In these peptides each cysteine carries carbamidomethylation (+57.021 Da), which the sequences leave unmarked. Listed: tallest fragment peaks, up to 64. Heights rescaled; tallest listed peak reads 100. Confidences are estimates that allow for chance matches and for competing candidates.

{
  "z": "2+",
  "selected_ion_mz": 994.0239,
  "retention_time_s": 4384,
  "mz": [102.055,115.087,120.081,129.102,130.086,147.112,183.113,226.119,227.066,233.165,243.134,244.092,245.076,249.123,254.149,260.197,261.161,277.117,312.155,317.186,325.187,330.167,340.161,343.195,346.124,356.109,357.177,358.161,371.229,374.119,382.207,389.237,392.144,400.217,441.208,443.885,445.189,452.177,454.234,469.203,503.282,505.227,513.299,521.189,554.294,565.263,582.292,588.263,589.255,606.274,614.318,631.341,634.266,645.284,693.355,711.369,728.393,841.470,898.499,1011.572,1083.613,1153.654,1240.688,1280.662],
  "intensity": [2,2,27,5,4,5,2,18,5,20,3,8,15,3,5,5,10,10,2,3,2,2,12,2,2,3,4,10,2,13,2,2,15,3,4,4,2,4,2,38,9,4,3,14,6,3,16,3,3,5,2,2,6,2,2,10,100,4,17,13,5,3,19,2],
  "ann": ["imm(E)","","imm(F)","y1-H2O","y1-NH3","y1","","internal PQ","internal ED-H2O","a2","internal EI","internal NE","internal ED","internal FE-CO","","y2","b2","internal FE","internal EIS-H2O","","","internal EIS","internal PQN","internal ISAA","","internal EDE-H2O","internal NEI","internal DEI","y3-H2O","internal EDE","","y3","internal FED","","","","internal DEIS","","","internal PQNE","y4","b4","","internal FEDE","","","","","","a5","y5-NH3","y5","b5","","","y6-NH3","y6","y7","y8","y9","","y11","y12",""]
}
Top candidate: IFEDEISAALGLPQNEIK - 0.99
Modified residues: none; Bond coverage: 14 of 17; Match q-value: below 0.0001; Protein match: CarD family transcriptional regulator (FUT82_12310, A0A0B7GUN2); Residues: 138-155; Neutral mass: 1986.033 Da; Order not shown by the fragments: I1-F2, E3-D4

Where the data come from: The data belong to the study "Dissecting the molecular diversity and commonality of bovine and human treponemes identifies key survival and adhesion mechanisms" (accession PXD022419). Conditions of this sample: material: cell pellet. Enzymatic digestion was performed using trypsin. Analysis was carried out on Q Exactive.